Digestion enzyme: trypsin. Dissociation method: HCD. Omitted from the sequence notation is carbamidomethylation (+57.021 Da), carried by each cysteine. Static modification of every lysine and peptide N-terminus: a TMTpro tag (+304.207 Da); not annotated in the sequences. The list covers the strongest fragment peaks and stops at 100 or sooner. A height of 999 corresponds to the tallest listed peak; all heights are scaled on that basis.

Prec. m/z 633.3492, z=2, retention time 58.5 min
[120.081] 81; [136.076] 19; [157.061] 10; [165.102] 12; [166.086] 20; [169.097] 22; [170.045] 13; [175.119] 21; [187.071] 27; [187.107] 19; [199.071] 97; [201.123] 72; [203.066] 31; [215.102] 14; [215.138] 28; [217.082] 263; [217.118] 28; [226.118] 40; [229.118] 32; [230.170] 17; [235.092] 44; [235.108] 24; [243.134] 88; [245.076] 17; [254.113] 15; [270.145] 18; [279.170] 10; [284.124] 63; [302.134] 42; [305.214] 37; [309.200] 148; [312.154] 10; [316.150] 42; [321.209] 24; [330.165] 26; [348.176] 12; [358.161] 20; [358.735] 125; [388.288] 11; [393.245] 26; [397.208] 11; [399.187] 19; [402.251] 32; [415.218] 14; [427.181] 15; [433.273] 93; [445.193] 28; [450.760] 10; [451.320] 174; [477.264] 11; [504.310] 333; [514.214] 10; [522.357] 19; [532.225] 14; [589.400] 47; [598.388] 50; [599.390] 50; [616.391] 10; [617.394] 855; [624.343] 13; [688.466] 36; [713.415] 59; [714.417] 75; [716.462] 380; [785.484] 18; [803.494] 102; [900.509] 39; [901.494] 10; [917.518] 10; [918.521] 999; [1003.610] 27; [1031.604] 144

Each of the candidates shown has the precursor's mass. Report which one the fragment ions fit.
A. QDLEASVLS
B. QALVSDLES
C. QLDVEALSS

B fits best. Per candidate, the matched b and y ions number 1 for A, 9 for B and 1 for C.

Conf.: near certain, 99%
Fragment matches: internal VS-H2O = 169.097; internal VS = 187.107; internal DL-CO = 201.123; internal SD = 203.066; internal LE-CO = 215.138; y2-H2O = 217.082; internal DL = 229.118; y2 = 235.092; internal LE = 243.134; internal VSD-H2O = 284.124; internal VSD = 302.134; intact tag = 305.214; internal SDL = 316.150; y3-H2O = 330.165; y3 = 348.176; internal DLE = 358.161; internal LVSD = 415.218; b1 = 433.273; y4-H2O = 445.193; b2 = 504.310; y5-H2O = 532.225; a3 = 589.400; b3 = 617.394; precursor-H2O++ = 624.343; a4 = 688.466; b4 = 716.462; b5-H2O = 785.484; b5 = 803.494; b6-H2O = 900.509; b6-NH3 = 901.494; b6 = 918.521; a7 = 1003.610; b7 = 1031.604